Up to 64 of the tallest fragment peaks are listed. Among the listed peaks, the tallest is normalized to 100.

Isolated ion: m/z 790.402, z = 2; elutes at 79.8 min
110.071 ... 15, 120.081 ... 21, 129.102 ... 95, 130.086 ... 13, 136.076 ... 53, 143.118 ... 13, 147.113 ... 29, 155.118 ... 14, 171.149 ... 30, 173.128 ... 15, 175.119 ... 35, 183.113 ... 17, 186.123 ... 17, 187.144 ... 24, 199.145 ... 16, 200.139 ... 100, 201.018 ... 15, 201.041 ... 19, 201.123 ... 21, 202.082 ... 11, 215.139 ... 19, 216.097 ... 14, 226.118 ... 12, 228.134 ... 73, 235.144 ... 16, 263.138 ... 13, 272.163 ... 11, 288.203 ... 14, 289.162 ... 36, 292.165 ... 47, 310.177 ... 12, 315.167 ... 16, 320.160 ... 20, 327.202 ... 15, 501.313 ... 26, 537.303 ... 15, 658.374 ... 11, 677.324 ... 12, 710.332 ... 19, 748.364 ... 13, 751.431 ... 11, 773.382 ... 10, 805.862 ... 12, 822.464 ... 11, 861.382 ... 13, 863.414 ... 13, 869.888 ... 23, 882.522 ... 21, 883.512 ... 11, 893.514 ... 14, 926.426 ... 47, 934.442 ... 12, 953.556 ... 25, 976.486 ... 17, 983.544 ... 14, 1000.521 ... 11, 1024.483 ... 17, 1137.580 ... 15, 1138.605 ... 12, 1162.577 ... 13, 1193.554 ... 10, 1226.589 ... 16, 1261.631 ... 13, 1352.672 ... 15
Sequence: NLNTDEAATLGAVYK [99%]
Chemical formula: C68H110N18O25
Intensity explained: 37%
Bond coverage: 7 of 14
Measured neutral mass: 1578.789 Da
Residues the ladder does not order: N1-L2, N3-T4, D5-E6, T9-L10, G11-V13
Marked peaks:
ion	m/z
y1-H2O	129.102
y1-NH3	130.086
Imm-Y	136.076
y1	147.113
a2	200.139
b2	228.134
int(TLG)	272.163
y2-H2O	292.165
y2	310.177
y5	537.303
y7	751.431
y9	893.514
y11	1137.580
y13	1352.672

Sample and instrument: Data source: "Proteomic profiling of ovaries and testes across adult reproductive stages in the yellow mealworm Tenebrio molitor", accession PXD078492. Taxon: Tenebrio molitor. Sample details: material: ovary; time: 1 days post-eclosion. enzyme=trypsin. MS2 spectra: HCD, acquired on Q Exactive HF.